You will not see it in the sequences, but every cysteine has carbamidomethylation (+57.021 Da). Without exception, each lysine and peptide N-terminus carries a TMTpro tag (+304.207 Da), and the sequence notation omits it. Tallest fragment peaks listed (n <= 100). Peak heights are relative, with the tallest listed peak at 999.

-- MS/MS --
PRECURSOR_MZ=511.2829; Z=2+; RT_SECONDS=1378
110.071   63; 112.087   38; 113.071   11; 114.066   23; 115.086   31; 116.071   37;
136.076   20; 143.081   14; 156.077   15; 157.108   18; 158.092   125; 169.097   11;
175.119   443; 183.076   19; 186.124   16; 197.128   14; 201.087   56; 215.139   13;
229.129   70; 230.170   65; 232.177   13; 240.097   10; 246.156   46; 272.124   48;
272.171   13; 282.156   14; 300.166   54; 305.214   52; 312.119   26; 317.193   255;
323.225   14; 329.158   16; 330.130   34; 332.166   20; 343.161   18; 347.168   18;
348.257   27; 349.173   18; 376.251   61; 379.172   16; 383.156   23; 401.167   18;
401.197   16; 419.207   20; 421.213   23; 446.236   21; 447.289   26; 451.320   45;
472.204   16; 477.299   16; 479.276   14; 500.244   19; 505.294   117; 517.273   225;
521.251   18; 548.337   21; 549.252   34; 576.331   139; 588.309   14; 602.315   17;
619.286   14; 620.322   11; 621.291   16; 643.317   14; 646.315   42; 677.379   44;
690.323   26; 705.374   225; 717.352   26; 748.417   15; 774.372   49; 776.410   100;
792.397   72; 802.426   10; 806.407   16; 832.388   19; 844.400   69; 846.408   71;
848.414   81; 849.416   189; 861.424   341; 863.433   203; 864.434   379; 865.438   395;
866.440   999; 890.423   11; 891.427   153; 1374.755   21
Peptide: AEAEAAR
Confidence: very strong
Elemental formula: C36[13C]7H73N11[15N]2O15 | Calculated mass: 1020.5525 Da | Mass error: -1.2 ppm | Cleavages seen: 6 of 6 | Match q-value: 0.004
Fragment matches:
  112.087 imm R-NH3
  157.108 y1-H2O
  158.092 y1-NH3
  175.119 y1
  229.129 y2-NH3
  246.156 y2
  272.124 int(AEA)
  300.166 y3-NH3
  305.214 tag ion
  312.119 int(EAE-H2O)
  317.193 y3
  330.130 int(EAE)
  343.161 int(AEAA)
  348.257 a1
  376.251 b1
  401.167 int(EAEA)
  446.236 y4
  477.299 a2
  500.244 y5-NH3
  505.294 b2
  517.273 y5
  548.337 a3
  576.331 b3
  646.315 y6
  677.379 a4
  705.374 b4
  748.417 a5
  776.410 b5

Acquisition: Sample origin: Mus musculus. Sample conditions: material: chondrocytes; extract: total protein (unenriched); fraction: 07. The digestion used trypsin. The instrument in this experiment was Orbitrap Fusion Lumos.